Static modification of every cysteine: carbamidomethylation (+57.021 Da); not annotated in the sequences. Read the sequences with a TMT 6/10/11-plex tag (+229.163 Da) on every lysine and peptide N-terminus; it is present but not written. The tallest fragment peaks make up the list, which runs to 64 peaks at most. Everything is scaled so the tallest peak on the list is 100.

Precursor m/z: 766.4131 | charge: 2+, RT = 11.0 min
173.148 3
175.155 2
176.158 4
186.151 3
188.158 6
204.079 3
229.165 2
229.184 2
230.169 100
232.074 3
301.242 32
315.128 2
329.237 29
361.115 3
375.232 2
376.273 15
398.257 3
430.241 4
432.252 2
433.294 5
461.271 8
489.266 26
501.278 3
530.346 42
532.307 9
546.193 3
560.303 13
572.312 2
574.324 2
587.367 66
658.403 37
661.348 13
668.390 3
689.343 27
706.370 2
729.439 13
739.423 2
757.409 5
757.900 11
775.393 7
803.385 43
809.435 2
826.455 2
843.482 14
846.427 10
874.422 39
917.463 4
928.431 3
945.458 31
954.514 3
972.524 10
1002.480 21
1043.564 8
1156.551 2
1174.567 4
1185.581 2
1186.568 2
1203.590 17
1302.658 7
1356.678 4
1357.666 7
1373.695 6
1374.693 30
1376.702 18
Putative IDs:
- VCAENAAGPGK 0.99
Theoretical neutral mass: 1530.8230 Da
Precursor error: -7.4 ppm
Share of listed intensity explained: 84%
Bonds covered: 10 of 10
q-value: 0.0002
Neutral mass: 1530.812 Da
Fragment ions:
173.148 3 unassigned
175.155 2 unassigned
176.158 4 unassigned
186.151 3 unassigned
188.158 6 unassigned
204.079 3 int CA-CO
229.165 2 unassigned
229.184 2 unassigned
230.169 100 intact tag
232.074 3 int CA
301.242 32 a1
315.128 2 int AEN
329.237 29 b1
361.115 3 int CAE
375.232 2 unassigned
376.273 15 y1
398.257 3 unassigned
430.241 4 unassigned
432.252 2 unassigned
433.294 5 y2
461.271 8 a2
489.266 26 b2
501.278 3 unassigned
530.346 42 y3
532.307 9 a3
546.193 3 unassigned
560.303 13 b3
572.312 2 unassigned
574.324 2 unassigned
587.367 66 y4
658.403 37 y5
661.348 13 a4
668.390 3 unassigned
689.343 27 b4
706.370 2 unassigned
729.439 13 y6
739.423 2 unassigned
757.409 5 prec-H2O²⁺
757.900 11 prec-NH3²⁺
775.393 7 a5
803.385 43 b5
809.435 2 unassigned
826.455 2 y7-NH3
843.482 14 y7
846.427 10 a6
874.422 39 b6
917.463 4 a7
928.431 3 b7-NH3
945.458 31 b7
954.514 3 y8-H2O
972.524 10 y8
1002.480 21 b8
1043.564 8 y9
1156.551 2 b10
1174.567 4 unassigned
1185.581 2 y10-H2O
1186.568 2 y10-NH3
1203.590 17 y10
1302.658 7 unassigned
1356.678 4 unassigned
1357.666 7 unassigned
1373.695 6 unassigned
1374.693 30 unassigned
1376.702 18 unassigned

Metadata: They suggest casein labelled with tandem mass tags (TMT) and measured in four runs, possibly as a method or standard test. Digest: trypsin. Fragmented using HCD.